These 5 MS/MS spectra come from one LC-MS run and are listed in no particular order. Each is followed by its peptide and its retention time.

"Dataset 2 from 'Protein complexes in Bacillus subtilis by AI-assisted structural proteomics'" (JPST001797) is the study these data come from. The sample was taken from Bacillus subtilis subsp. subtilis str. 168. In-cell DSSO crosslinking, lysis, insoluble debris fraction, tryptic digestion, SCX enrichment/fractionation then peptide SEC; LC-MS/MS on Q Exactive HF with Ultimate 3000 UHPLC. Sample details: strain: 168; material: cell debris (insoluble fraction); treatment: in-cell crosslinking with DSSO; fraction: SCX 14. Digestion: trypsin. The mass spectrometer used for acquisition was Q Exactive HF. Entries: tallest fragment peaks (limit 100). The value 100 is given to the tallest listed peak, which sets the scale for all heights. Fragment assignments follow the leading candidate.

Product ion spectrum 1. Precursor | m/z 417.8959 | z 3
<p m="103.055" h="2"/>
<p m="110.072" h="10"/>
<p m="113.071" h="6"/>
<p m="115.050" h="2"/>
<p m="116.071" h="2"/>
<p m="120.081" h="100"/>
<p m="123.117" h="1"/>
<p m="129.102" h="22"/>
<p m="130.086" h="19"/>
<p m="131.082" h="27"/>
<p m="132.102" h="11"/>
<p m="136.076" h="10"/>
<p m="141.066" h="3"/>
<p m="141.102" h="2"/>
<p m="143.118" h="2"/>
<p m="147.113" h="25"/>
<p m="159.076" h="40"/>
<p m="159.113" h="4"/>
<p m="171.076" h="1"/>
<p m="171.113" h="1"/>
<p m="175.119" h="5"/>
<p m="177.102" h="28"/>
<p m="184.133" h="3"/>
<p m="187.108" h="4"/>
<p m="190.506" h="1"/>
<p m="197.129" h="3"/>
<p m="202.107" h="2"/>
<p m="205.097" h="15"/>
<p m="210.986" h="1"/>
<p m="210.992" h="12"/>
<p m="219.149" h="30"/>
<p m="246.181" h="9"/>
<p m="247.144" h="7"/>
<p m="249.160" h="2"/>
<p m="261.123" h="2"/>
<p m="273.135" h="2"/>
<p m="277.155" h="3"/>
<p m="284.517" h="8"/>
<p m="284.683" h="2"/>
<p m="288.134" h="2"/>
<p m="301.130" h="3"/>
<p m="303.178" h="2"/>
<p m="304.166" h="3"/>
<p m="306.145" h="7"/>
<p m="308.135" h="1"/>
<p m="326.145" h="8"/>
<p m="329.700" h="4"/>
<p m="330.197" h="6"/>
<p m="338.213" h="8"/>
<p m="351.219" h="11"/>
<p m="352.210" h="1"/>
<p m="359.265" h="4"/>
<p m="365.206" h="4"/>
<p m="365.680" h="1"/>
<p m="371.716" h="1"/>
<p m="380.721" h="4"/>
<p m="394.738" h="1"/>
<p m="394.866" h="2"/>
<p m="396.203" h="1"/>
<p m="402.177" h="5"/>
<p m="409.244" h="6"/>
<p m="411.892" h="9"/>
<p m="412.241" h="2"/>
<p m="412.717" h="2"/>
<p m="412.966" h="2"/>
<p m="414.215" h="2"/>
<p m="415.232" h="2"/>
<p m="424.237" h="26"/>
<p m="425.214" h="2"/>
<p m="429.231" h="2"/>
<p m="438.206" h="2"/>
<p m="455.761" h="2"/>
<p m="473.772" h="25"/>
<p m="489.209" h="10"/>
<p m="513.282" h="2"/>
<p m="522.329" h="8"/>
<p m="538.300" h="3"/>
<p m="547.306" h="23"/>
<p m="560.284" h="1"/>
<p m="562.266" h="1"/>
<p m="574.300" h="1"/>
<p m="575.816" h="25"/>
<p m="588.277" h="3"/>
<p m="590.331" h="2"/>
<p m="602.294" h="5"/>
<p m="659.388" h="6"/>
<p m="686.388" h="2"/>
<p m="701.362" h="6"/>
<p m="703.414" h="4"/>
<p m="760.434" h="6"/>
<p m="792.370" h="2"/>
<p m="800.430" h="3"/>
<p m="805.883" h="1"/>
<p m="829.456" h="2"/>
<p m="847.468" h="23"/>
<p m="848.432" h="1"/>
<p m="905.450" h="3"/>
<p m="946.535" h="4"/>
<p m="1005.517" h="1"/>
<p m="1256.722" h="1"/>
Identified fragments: y1 +K 147.113, y2 +V 246.181, y3 +I 359.265, y4 +Y 522.329, y5 +H 659.388, y5++ 330.197, y6 +T 760.434, y6++ 380.721, y7 +S 847.468, y7++ 424.237, y8 +V 946.535, y8++ 473.772, y9++ +F 547.306, y9+++ 365.206, y10++ +G 575.816, b2 +TG 159.076, b3 +F 306.145, b7++ 365.680, y1-H2O 129.102, y1-NH3 130.086, y6-H2O++ 371.716, y7-H2O 829.456, y7-H2O++ 415.232, y9-H2O++ 538.300, b2-H2O 141.066, b3-H2O 288.134, b8-H2O++ 438.206, a2 131.082, prec-H2O+++ 411.892, int. VS-CO 159.113, int. GF-CO 177.102, int. VS 187.108, int. GF 205.097, int. FV-CO 219.149, int. FV 247.144, int. YI-CO 249.160, int. HY-CO 273.135, int. YI 277.155, int. HY 301.130, int. GFV 304.166, int. STH-H2O 308.135, int. STH 326.145, int. THY 402.177, int. HYI 414.215, int. VSTH 425.214, int. STHY 489.209, int. HYIV 513.282, imm. H 110.072, imm. F 120.081, imm. Y 136.076
Putative peptide: TGFVSTHYIVK
Match confidence: very strong
Competing matches: none found
tR = 32.7 min

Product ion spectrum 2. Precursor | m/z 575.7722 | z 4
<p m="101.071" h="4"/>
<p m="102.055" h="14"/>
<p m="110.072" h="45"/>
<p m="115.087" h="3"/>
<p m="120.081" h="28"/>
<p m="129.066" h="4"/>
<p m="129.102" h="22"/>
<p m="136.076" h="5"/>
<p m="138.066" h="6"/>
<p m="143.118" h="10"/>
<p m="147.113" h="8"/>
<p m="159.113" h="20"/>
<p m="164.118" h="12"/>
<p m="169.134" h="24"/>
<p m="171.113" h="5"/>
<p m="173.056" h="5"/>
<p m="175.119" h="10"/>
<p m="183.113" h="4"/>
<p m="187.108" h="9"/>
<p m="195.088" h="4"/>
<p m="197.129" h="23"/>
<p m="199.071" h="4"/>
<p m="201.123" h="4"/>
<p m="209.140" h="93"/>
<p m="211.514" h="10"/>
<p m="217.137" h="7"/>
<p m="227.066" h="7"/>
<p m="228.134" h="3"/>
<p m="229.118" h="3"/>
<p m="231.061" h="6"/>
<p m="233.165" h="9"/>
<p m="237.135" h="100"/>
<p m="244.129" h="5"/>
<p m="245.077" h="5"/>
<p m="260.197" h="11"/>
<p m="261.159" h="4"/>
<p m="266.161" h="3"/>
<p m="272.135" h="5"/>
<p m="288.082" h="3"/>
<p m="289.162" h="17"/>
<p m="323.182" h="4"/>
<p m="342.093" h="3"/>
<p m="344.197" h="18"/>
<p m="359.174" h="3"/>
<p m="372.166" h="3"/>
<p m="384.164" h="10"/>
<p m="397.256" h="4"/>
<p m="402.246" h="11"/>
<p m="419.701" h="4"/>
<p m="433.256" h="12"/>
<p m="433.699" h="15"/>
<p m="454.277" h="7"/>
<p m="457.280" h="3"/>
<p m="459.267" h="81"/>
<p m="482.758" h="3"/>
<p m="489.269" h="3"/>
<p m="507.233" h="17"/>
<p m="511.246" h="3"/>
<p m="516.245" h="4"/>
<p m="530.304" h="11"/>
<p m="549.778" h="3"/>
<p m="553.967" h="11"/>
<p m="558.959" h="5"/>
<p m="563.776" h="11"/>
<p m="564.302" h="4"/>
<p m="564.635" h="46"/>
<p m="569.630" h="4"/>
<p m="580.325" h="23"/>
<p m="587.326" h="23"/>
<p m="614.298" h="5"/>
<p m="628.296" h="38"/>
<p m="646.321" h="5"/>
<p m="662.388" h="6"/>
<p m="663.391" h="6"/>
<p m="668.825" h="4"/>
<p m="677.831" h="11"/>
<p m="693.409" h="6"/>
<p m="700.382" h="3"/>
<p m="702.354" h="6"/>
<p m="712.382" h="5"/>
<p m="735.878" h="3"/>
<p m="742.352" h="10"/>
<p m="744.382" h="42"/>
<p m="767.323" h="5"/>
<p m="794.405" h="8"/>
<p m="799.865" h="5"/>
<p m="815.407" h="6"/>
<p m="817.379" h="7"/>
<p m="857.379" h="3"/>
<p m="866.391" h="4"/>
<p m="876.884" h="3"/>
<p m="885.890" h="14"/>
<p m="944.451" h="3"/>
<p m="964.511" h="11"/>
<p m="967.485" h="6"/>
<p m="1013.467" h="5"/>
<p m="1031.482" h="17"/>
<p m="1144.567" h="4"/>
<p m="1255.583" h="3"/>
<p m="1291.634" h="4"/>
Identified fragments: y1 +R 175.119, y2 +N 289.162, y3 +L 402.246, y4 +G 459.267, y5 +A 530.304, y6 +G 587.326, y7 +D 702.354, y8 +D 817.379, b3 +AYH 372.166, b7 767.323, b7++ 384.164, b8 +V 866.391, b8++ 433.699, b9 +F 1013.467, b9++ 507.233, b10++ +I 563.776, b11 +E 1255.583, b11++ 628.296, b12++ +V 677.831, b13++ +E 742.352, b14++ +D 799.865, b15++ +D 857.379, b16++ +G 885.890, y2-NH3 272.135, b12-H2O++ 668.825, b16-H2O++ 876.884, int. DDG 288.082, int. VFIE 489.269, imm. E 102.055, imm. H 110.072, imm. F 120.081, imm. Y 136.076
Putative peptide: AYHSGNHVFIEVEDDGAGLNR
Match confidence: very strong
Competing matches: none found
tR = 40.7 min

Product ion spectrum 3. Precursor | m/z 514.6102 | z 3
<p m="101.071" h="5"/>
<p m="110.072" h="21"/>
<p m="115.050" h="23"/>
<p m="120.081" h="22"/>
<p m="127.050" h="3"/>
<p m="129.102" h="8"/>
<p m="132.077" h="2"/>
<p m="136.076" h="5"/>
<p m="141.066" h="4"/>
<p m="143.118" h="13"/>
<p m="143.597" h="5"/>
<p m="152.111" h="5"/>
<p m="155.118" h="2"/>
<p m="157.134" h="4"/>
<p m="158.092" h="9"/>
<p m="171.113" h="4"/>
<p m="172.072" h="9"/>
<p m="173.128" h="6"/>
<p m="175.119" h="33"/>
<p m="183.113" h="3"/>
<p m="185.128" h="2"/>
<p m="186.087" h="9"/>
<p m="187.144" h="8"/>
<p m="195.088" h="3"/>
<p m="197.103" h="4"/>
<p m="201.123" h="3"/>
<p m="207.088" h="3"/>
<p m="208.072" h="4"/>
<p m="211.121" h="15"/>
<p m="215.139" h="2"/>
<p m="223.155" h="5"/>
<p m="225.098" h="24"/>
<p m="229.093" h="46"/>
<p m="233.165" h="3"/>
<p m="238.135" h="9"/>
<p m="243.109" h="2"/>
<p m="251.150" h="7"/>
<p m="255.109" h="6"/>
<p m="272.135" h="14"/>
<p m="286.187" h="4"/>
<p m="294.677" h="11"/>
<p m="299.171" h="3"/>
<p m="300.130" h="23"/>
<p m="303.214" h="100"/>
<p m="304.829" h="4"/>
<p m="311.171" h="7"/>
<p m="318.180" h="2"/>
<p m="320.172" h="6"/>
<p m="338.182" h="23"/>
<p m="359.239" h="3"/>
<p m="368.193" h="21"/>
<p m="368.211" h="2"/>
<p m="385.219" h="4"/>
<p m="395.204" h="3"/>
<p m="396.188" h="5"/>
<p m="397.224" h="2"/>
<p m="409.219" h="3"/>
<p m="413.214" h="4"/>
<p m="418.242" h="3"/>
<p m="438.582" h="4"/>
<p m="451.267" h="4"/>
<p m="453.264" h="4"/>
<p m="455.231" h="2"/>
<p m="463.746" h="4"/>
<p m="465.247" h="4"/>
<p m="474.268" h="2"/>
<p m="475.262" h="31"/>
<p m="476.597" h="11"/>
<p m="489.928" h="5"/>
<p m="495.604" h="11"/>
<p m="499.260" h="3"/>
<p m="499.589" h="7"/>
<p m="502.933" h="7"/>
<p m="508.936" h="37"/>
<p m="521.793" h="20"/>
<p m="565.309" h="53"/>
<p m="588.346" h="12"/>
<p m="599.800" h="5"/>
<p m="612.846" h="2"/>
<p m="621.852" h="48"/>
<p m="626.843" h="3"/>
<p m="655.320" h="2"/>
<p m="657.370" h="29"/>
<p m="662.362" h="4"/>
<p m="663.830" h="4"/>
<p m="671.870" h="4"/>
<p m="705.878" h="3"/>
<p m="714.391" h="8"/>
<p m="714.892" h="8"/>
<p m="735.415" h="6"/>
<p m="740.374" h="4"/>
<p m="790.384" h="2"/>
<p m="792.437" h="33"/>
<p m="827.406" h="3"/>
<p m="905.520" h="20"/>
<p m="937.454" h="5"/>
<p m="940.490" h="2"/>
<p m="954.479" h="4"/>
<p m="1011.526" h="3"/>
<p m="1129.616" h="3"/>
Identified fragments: y1 +R 175.119, y2 +K 303.214, y2++ 152.111, y3 +D 418.242, y4 +G 475.262, y4++ 238.135, y5 +L 588.346, y5++ 294.677, y6 +F 735.415, y6++ 368.211, y7 +G 792.437, y8 +L 905.520, y8++ 453.264, y9++ +H 521.793, y10 +S 1129.616, y10++ 565.309, y11++ +L 621.852, y12++ +A 657.370, y12+++ 438.582, y13++ +N 714.391, y13+++ 476.597, y14+++ +G 495.604, b2 +GG 115.050, b3 +N 229.093, b4 +A 300.130, b5 +L 413.214, b10 954.479, y1-NH3 158.092, y2-NH3 286.187, y2-NH3++ 143.597, y11-H2O++ 612.846, y13-NH3++ 705.878, b5-H2O 395.204, b5-NH3 396.188, b9-NH3 790.384, b10-NH3 937.454, a4 272.135, a5 385.219, prec-NH3+++ 508.936, int. LG-CO 143.118, int. AL-CO 157.134, int. LG 171.113, int. GN 172.072, int. LS-CO 173.128, int. LS-H2O 183.113, int. AL 185.128, int. NA 186.087, int. SH-CO 197.103, int. LS 201.123, int. SH-H2O 207.088, int. HL-CO 223.155, int. SH 225.098, int. GNA 243.109, int. HL 251.150, int. NAL 299.171, int. LGF 318.180, int. LSH-H2O 320.172, int. LSH 338.182, int. ALSH 409.219, int. LSHL 451.267, imm. H 110.072, imm. F 120.081, y13++ iso1 714.892
Putative peptide: GGNALSHLGFLGDKR
Match confidence: very strong
Competing matches: none found
tR = 38.8 min

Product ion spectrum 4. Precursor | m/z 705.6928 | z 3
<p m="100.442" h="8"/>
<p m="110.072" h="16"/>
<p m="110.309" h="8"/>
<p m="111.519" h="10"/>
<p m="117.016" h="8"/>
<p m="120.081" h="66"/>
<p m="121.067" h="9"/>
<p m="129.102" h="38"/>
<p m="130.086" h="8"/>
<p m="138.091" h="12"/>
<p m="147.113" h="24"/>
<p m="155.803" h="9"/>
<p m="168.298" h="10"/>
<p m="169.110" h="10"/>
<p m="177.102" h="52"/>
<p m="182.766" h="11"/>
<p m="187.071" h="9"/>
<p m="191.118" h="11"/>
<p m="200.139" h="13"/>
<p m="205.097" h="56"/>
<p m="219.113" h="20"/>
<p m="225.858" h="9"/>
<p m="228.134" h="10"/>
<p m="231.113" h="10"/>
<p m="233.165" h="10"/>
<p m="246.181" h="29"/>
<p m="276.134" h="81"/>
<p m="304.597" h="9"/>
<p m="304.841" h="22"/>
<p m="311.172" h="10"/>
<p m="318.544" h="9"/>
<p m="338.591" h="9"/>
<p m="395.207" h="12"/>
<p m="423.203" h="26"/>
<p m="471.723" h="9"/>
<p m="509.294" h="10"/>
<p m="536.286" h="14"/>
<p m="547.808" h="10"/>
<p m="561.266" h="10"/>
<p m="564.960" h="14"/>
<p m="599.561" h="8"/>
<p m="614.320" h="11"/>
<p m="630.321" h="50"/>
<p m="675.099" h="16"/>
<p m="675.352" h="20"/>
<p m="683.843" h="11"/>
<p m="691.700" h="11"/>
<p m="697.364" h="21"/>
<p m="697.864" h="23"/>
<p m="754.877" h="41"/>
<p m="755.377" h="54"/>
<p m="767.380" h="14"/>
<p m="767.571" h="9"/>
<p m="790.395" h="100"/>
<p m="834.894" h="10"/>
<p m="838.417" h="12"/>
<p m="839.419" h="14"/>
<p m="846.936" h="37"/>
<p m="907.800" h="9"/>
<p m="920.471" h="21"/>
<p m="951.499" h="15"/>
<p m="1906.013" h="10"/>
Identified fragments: y1 +K 147.113, y6 630.321, y7 +H 767.380, y8 +A 838.417, y9 +L 951.499, y14++ 697.364, y15++ +D 754.877, y16++ +A 790.395, y17++ +L 846.936, y18++ +F 920.471, b2 +GF 205.097, b3 +A 276.134, b4 +F 423.203, b5 +L 536.286, y1-H2O 129.102, y1-NH3 130.086, a2 177.102, a4 395.207, int. AD 187.071, int. FA-CO 191.118, int. NL-CO 200.139, int. FA 219.113, int. NL 228.134, imm. H 110.072, imm. F 120.081, y14++ iso1 697.864, y15++ iso1 755.377
Putative peptide: GFAFLADASGNLLAHPSNQGK
Match confidence: very strong
Competing matches: none found
tR = 67.4 min

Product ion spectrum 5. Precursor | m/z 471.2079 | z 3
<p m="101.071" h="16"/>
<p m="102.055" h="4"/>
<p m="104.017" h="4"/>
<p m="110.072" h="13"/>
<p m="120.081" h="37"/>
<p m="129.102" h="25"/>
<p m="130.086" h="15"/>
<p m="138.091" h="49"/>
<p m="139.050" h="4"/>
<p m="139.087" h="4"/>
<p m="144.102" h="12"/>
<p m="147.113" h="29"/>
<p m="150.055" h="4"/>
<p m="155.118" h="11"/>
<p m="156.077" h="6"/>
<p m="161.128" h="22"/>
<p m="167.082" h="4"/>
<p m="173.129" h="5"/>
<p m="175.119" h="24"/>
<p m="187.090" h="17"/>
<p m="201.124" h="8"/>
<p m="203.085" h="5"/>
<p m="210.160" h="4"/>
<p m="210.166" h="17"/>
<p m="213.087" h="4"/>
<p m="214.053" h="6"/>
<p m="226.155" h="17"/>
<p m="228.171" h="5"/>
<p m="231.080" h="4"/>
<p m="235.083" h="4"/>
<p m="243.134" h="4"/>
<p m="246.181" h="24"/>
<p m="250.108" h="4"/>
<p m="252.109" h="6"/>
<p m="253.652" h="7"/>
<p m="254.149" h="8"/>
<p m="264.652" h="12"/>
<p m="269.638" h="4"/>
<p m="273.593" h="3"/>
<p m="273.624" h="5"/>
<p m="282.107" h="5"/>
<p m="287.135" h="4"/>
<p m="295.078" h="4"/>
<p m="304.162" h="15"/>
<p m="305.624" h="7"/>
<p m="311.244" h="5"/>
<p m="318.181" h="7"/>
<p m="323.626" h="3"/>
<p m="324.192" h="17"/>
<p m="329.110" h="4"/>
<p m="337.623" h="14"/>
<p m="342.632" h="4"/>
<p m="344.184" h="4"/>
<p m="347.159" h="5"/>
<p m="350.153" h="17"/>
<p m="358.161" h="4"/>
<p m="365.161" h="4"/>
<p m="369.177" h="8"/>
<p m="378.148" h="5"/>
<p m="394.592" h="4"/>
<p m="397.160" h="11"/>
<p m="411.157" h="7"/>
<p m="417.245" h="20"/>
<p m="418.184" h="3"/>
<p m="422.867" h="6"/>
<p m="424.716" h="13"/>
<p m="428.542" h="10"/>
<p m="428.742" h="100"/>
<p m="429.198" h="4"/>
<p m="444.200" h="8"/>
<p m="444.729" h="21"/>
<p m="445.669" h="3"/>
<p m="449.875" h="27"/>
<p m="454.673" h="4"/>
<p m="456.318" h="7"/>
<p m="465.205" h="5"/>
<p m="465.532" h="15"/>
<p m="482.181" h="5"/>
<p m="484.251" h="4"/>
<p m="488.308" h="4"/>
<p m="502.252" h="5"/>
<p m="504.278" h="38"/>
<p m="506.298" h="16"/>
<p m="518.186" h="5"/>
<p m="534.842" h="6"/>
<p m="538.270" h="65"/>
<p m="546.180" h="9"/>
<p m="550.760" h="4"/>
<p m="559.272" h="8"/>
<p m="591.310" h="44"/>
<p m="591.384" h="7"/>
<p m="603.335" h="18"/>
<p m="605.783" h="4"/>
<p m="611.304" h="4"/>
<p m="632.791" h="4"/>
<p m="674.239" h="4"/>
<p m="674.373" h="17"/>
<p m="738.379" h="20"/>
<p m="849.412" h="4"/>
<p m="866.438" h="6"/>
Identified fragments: y1 +R 175.119, y2 +E 304.162, y3 +L 417.245, y4 +S 504.278, y5 +S 591.310, y6 +F 738.379, y7 +Q 866.438, y8++ +H 502.252, y9++ +N 559.272, y10++ +M[Oxidation] 632.791, b2 +M[Oxidation]M[Oxidation] 295.078, b4 +NH 546.180, b4++ 273.593, b5 +Q 674.239, b5++ 337.623, b6++ +F 411.157, b7++ +S 454.673, y2-NH3 287.135, y7-NH3 849.412, y7-H2O++ 424.716, y9-NH3++ 550.760, b2-CH4SO 231.080, b4-CH4SO 482.181, b5-NH3++ 329.110, b7-H2O++ 445.669, a4 518.186, prec-CH4SO+++ 449.875, prec-H2O+++ 465.205, prec-NH3+++ 465.532, imm. Q 101.071, imm. E 102.055, imm. H 110.072, imm. F 120.081
Putative peptide: M[Oxidation]M[Oxidation]NHQFSSLER
Match confidence: very strong
Competing matches: none found
tR = 19.8 min